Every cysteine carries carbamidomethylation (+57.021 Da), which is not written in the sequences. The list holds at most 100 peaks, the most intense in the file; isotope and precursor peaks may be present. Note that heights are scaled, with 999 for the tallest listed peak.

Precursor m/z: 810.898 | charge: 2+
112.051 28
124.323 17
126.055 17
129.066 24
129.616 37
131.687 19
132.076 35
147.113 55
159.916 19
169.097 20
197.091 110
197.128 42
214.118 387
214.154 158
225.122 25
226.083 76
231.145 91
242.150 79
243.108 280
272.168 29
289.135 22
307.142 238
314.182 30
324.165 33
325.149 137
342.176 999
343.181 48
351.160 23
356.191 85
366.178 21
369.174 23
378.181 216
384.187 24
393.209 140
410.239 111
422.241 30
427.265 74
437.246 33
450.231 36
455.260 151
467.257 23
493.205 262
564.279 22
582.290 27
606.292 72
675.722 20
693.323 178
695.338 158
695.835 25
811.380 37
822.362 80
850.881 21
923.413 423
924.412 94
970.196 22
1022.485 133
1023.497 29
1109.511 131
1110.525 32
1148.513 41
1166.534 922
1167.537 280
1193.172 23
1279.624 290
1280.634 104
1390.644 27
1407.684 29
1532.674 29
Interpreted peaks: 147.113 -> y1 +K; 307.142 -> y2 +C; 378.181 -> y3 +A; 493.205 -> y4 +D; 606.292 -> y5 +I; 693.323 -> y6 +S; 822.362 -> y7 +E; 923.413 -> y8 +T; 1022.485 -> y9 +V; 1109.511 -> y10 +S; 1166.534 -> y11 +G; 1279.624 -> y12 +I; 1407.684 -> y13 +Q; 214.118 -> b2 +VN; 342.176 -> b3 +Q; 455.260 -> b4 +I; 1148.513 -> y11-H2O; 1390.644 -> y13-NH3; 695.338 -> y13-H2O^2+; 197.091 -> b2-NH3; 324.165 -> b3-H2O; 325.149 -> b3-NH3; 437.246 -> b4-H2O; 582.290 -> b6-NH3; 314.182 -> a3; 427.265 -> a4; 214.154 -> internal QI-CO; 242.150 -> internal QI; 243.108 -> internal NQ; 356.191 -> internal NQI; 343.181 -> b3 M+1; 695.835 -> y13-H2O^2+ M+1; 924.412 -> y8 M+1; 1023.497 -> y9 M+1; 1167.537 -> y11 M+1; 1280.634 -> y12 M+1
Candidates, best first:
#1 VNQIGSVTESIDACK	99%
Molecular formula: C66H113N19O26S | Explained intensity: 85% | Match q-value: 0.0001 | Neutral mass: 1619.781 Da

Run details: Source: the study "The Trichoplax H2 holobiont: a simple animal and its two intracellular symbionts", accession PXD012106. Species sampled: Trichoplax sp. H2. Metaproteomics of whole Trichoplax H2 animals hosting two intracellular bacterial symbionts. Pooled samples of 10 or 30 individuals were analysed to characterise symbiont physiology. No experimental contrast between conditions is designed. The sample: material: whole animals. Protease: trypsin. Instrument: Q Exactive; fragmentation: HCD.